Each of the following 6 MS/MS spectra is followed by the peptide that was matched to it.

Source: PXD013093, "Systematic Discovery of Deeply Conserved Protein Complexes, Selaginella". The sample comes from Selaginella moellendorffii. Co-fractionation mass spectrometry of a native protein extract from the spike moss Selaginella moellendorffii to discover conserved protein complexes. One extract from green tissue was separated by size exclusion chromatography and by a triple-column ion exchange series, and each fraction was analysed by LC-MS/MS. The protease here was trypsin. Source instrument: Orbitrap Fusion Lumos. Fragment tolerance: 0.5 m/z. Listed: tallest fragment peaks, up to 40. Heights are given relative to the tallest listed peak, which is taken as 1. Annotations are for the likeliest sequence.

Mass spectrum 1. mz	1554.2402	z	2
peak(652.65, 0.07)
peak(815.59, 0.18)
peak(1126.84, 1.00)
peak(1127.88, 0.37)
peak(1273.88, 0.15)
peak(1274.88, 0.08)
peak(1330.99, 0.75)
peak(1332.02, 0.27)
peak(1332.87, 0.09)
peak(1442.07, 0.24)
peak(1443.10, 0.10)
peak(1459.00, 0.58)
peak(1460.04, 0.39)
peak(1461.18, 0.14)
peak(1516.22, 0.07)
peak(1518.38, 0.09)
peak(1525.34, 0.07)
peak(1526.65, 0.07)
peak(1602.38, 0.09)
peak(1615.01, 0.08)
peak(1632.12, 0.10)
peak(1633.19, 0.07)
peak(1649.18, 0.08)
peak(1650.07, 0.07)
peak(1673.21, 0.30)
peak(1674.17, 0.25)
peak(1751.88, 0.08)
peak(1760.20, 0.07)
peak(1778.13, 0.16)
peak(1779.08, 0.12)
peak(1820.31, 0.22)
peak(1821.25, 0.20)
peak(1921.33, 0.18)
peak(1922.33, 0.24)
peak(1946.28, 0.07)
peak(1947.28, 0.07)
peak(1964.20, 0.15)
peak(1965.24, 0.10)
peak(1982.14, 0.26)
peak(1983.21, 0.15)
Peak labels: 652.65 -> y6, 815.59 -> y7, 1126.84 -> y10, 1273.88 -> y11, 1330.99 -> y12, 1459.00 -> y13, 1673.21 -> y15, 1820.31 -> y16, 1921.33 -> y17, 1778.13 -> b16, 1982.14 -> b18, 1442.07 -> y13-NH3, 1632.12 -> b15-H2O, 1760.20 -> b16-H2O, 1964.20 -> b18-H2O, 1127.88 -> y10 13C, 1274.88 -> y11 13C, 1332.02 -> y12 13C, 1443.10 -> y13-NH3 13C, 1460.04 -> y13 13C, 1633.19 -> b15-H2O 13C, 1674.17 -> y15 13C, 1779.08 -> b16 13C, 1821.25 -> y16 13C, 1922.33 -> y17 13C, 1965.24 -> b18-H2O 13C, 1983.21 -> b18 13C
Shortlist:
1. LDATANDIEDETFDVQGFPTLYLYTGAK: probable, 90%
Formula: C140H207N31O49
Calculated mass: 3106.4659 Da
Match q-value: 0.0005
Protein match: Protein disulfide-isomerase (SELMODRAFT_142613, D8R0G0)

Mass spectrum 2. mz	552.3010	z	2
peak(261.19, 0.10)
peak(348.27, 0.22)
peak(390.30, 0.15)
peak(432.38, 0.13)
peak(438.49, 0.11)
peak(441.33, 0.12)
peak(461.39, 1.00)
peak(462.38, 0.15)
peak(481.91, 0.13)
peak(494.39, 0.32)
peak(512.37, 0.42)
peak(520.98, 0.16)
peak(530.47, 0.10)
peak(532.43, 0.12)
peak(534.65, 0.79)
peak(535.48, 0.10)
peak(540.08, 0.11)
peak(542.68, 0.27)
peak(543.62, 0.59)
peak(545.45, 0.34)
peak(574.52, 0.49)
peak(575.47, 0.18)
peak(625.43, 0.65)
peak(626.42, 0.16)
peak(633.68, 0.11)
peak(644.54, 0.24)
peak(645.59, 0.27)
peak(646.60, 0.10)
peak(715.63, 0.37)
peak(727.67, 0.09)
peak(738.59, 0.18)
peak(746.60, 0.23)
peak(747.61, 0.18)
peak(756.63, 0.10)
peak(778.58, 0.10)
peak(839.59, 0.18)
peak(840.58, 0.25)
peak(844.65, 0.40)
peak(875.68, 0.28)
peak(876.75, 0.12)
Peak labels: 348.27 -> y3, 461.39 -> y4, 574.52 -> y5, 645.59 -> y6, 746.60 -> y7, 875.68 -> y8, 438.49 -> y8^2, 530.47 -> b5, 756.63 -> b7, 441.33 -> b4-H2O, 512.37 -> b5-H2O, 625.43 -> b6-H2O, 738.59 -> b7-H2O, 543.62 -> precursor-H2O^2, 462.38 -> y4 13C, 575.47 -> y5 13C, 626.42 -> b6-H2O 13C, 646.60 -> y6 13C, 876.75 -> y8 13C
Shortlist:
1. EVETAILNSK: secure, 99%
Formula: C47H82N12O18
Calculated mass: 1102.5870 Da
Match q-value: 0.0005

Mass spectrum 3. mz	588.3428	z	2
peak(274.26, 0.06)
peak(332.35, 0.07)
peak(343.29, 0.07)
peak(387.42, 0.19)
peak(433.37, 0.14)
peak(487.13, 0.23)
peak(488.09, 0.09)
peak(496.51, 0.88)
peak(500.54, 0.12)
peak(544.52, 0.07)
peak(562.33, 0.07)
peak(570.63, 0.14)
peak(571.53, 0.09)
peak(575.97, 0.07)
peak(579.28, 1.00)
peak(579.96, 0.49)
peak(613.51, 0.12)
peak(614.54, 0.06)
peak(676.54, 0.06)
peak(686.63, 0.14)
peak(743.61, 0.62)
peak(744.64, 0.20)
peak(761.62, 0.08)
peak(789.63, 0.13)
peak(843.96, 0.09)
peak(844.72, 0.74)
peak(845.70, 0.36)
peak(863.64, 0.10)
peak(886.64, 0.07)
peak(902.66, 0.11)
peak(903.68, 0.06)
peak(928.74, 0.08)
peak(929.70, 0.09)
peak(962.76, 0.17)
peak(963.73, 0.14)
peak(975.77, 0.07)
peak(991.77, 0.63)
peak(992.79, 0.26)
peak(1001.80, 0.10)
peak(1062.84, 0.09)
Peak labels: 274.26 -> y2, 387.42 -> y3, 500.54 -> y4, 686.63 -> y6, 743.61 -> y7, 844.72 -> y8, 991.77 -> y9, 496.51 -> y9^2, 1062.84 -> y10, 332.35 -> b3, 433.37 -> b4, 676.54 -> b7, 789.63 -> b8, 902.66 -> b9, 1001.80 -> b10, 761.62 -> a8, 579.28 -> precursor-H2O^2, 744.64 -> y7 13C, 845.70 -> y8 13C, 903.68 -> b9 13C, 992.79 -> y9 13C
Shortlist:
1. IAFTGDALLVR: secure, 99%
Formula: C54H90N14O15
Calculated mass: 1174.6710 Da
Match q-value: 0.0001
Protein match: persulfide dioxygenase (SELMODRAFT_76878, D8QRE5)

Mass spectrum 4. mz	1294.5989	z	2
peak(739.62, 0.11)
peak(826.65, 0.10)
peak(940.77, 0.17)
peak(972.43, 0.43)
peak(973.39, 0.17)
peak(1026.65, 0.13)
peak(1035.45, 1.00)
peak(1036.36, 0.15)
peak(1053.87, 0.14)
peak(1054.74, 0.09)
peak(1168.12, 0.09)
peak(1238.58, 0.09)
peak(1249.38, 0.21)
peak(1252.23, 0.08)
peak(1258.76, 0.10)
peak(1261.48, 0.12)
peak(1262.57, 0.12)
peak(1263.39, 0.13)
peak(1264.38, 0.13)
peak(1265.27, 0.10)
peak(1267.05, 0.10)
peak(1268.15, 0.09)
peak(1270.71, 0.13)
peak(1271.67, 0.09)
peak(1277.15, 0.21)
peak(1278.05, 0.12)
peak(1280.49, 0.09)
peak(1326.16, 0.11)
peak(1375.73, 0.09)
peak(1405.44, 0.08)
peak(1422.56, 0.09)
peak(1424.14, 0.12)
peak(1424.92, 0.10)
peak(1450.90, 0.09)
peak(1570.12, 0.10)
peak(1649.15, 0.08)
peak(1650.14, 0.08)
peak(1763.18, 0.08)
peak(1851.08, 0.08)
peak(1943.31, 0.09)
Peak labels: 739.62 -> y7, 826.65 -> y8, 940.77 -> y9, 1053.87 -> y10, 1424.14 -> y13, 1035.45 -> y20^2, 1763.18 -> b17, 1054.74 -> y10 13C
Shortlist:
1. DSSTEPGSSDSDEQLLNSPLPGIDK: probable, 90%
Formula: C106H170N28O47
Calculated mass: 2587.1773 Da
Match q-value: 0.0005
Protein match: S1 motif domain-containing protein (SELMODRAFT_96268, D8RLV4)

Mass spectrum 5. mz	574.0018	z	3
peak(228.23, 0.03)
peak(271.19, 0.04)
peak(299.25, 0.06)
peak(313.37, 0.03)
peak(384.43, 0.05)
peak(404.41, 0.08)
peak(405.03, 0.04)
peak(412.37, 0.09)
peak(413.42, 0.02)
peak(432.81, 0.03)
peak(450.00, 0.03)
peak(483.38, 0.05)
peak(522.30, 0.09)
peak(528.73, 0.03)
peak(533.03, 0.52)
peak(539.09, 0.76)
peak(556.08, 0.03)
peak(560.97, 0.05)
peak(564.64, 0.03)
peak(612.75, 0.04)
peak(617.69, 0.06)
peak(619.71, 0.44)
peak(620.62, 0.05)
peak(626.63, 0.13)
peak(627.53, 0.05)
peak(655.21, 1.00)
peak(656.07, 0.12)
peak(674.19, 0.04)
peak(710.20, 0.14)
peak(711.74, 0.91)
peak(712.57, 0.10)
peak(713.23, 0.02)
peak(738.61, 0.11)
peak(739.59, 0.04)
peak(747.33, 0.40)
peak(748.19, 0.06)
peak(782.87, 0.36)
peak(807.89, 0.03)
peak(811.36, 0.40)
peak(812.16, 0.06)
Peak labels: 619.71 -> y11^2, 655.21 -> y12^2, 711.74 -> y13^2, 747.33 -> y14^2, 782.87 -> y15^2, 522.30 -> y15^3, 811.36 -> y16^2, 228.23 -> b3, 299.25 -> b4, 412.37 -> b5, 483.38 -> b6, 413.42 -> b5 13C
Shortlist:
1. VGAAIAPEAAGIWPLRK: probable, 90%
Formula: C80H130N22O20
Calculated mass: 1718.9832 Da
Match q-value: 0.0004

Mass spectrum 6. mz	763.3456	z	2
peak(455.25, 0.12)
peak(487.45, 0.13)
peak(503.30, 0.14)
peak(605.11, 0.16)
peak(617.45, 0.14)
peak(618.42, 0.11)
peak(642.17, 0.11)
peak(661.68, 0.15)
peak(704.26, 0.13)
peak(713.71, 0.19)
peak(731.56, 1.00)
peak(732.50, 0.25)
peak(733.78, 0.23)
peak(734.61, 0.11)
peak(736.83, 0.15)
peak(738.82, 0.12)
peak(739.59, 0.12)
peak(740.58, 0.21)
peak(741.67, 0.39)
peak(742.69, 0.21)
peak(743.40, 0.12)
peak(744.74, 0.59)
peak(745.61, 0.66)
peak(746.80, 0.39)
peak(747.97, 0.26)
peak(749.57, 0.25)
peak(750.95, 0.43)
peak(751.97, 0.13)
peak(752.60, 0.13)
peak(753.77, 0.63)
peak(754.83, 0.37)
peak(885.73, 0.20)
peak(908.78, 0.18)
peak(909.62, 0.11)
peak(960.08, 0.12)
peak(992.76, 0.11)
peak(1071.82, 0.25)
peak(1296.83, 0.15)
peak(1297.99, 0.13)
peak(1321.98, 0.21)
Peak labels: 503.30 -> y5, 617.45 -> y6, 908.78 -> y8, 1071.82 -> y9, 605.11 -> y10^2, 1321.98 -> y11, 661.68 -> y11^2
Shortlist:
1. GM[+15.9949]LHYQYNPGSSR: secure, 99%
Formula: C65H96N20O21S
Calculated mass: 1524.6780 Da
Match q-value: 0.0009